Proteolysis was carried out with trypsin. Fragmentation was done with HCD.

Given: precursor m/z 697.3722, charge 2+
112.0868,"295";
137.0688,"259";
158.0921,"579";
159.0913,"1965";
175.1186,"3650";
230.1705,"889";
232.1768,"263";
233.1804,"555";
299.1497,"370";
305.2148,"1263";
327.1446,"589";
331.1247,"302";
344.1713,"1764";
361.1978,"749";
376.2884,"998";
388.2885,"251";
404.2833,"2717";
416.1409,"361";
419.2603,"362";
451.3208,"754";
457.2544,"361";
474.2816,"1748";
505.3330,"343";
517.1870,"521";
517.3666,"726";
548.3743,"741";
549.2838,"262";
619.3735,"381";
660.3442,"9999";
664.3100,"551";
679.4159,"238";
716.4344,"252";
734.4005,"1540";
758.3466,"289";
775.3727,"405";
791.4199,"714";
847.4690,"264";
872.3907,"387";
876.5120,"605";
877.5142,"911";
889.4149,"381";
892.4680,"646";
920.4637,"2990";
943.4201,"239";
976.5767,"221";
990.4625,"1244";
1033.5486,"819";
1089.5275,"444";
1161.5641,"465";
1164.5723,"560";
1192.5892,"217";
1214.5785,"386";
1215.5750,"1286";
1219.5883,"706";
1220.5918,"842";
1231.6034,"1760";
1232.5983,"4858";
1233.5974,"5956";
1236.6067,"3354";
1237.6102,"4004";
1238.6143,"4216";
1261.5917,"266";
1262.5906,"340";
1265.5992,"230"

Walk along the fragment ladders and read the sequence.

Taking the precursor at m/z 697.3722 with its charge of 2+, we get a neutral mass of 1392.730 Da.

y series, read from the C-terminus, beginning at water plus a proton (19.018):
y1 175.1186: +156.1008 = R
y2 361.1978: +186.0792 = W
y3 474.2816: +113.0838 = L/I
y? 660.3442: +186.0626 = a gap, perhaps W, or A + D, or E + G
y? 775.3727: +115.0285 = D
y? 889.4149: +114.0422 = N
y? 990.4625: +101.0476 = T
From the last y ion up to MH+: 403.27 = V with the terminal +304.21

Stepping through the b ions from the N-terminus, beginning from a proton (1.007):
b1 404.2833: +403.2760 = V with the terminal +304.21
b2 505.3330: +101.0497 = T
b3 619.3735: +114.0405 = N
b4 734.4005: +115.0270 = D
b5 791.4199: +57.0194 = G
b6 920.4637: +129.0438 = E
b7 1033.5486: +113.0849 = L/I
Delta mass, final b ion to full peptide (MH+ minus water): 342.18 = a gap, perhaps R + W

Calculated mass 1392.732 Da; matched peptide (+304.21)-VTNDGEIWR. The ladders do not distinguish L from I.

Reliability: 99%
Peak annotations: 112.09 is Imm-R-NH3, 158.09 is y1-NH3, 159.09 is Imm-W, 175.12 is y1, 305.21 is intact tag, 331.12 is internal TND, 344.17 is y2-NH3, 361.20 is y2, 376.29 is a1, 404.28 is b1, 416.14 is internal NDGE, 457.25 is y3-NH3, 474.28 is y3, 505.33 is b2, 619.37 is b3, 660.34 is y5, 734.40 is b4, 758.35 is y6-NH3, 775.37 is y6, 791.42 is b5, 872.39 is y7-NH3, 889.41 is y7, 892.47 is a6, 920.46 is b6, 990.46 is y8, 1033.55 is b7